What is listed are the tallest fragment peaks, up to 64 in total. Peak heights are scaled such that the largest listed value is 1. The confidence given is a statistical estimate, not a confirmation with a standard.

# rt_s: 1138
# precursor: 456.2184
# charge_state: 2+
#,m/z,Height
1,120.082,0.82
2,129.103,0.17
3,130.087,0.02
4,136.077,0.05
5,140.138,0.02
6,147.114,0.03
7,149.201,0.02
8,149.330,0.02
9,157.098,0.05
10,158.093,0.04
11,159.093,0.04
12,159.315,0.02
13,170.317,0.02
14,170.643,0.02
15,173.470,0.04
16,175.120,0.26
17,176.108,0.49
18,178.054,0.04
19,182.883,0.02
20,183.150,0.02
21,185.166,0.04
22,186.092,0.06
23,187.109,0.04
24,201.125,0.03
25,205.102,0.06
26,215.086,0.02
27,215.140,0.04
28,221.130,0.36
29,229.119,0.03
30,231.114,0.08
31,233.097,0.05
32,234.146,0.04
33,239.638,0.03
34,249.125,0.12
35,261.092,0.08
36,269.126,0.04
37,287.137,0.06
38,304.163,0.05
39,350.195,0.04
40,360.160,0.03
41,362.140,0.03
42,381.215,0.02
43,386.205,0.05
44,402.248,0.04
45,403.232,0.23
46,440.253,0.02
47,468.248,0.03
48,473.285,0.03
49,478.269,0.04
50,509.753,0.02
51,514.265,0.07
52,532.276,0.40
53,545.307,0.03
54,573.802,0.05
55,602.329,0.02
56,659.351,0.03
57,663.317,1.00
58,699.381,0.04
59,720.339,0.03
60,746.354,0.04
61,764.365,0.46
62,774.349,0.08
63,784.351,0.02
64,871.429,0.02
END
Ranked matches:
1. FTMEVER (prob. 99%)
Modifications: none
Elemental formula: C39H62N10O13S
Theoretical neutral mass: 910.4219 Da
Mass error: +0.4 ppm
Intensity explained: 70%
Cleavages seen: 6 of 6
Protein's organism: Kuenenia stuttgartiensis
Peptide ends: one end was not made by the enzyme
Order not shown by the fragments: none
Fragment ions:
ion	m/z
y(1)	175.120
y(2)	304.163
y(3)	403.232
y(4)	532.276
y(5)	663.317
y(6)	764.365
b(2)	249.125
y(1)-NH3	158.093
y(2)-NH3	287.137
y(3)-NH3	386.205
y(4)-H2O	514.265
y(6)-H2O	746.354
b(2)-H2O	231.114
a(2)	221.130
internal-EV-CO	201.125
internal-TM-CO	205.102
internal-TM-H2O	215.086
internal-EV	229.119
internal-TM	233.097
internal-ME	261.092
internal-MEV	360.160
internal-TME	362.140
imm(F)	120.082

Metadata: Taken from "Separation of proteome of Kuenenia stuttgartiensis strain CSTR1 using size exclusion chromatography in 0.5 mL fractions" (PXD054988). In terms of species, the sample is from Candidatus Kuenenia stuttgartensis. Cell extract of the anammox bacterium Kuenenia stuttgartiensis strain CSTR1 was separated by size exclusion chromatography into 0.5 mL fractions. Each fraction and the crude extract were analysed by shotgun proteomics to map protein elution profiles. Recorded for this sample: run type: fraction series; strain: CSTR1; material: cell extract; extract: size exclusion fraction F17 (0.5 mL); fraction: F17. Digestion of the proteins employed trypsin. Note that the data were acquired on Orbitrap Fusion with HCD fragmentation.